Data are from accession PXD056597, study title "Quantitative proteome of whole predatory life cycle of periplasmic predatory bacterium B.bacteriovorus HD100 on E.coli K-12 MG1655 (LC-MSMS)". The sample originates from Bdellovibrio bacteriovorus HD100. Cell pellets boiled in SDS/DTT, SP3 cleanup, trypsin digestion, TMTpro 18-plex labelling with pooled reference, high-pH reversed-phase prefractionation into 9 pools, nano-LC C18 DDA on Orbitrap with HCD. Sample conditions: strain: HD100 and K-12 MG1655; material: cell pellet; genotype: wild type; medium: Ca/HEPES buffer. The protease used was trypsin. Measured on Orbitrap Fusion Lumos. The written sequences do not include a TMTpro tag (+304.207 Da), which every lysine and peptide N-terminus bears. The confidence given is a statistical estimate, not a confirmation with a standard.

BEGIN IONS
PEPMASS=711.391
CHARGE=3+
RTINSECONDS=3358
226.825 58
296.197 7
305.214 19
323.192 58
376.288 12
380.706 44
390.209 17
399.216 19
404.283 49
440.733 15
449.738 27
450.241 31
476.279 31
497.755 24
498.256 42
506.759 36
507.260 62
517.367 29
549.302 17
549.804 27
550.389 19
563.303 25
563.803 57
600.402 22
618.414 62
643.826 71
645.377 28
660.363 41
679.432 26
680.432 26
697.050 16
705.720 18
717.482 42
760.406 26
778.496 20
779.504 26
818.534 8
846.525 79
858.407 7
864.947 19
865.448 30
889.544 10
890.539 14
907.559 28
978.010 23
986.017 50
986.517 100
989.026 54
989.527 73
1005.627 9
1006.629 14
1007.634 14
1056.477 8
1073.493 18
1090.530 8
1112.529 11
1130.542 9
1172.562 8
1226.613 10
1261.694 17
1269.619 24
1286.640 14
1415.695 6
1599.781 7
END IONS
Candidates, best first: {"VLTVEPVQSDDTNVRR": 0.99}
Cleavages seen: 8 of 15; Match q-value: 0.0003; From protein: ABC-type transporter, periplasmic component (Bd0597, Q6MQ83); Protein positions: 148-163; Order taken from the database: P6-V7, Q8-D10, T12-R16
Peak labels: tag ion (305.214), y5^2 (323.192), a1 (376.288), y6^2 (380.706), b1 (404.283), b2 (517.367), b3-H2O (600.402), b3 (618.414), y11^2 (643.826), y5 (645.377), parent-NH3^3 (705.720), b4 (717.482), y6 (760.406), a5 (818.534), b5 (846.525), y7-NH3 (858.407), y15^2 (864.947), y15^2 iso1 (865.448), y9-NH3 (1073.493), y9 (1090.530), y10-NH3 (1172.562), y11-NH3 (1269.619), y11 (1286.640), y12 (1415.695)
Probable second peptide in the scan: GNPSHTNLVQVEKV, charge 3, m/z 710.74; its peaks: b2 (476.279), y2 (550.389), b4 (660.363), y3 (679.432), y4 (778.496), y6 (1005.627)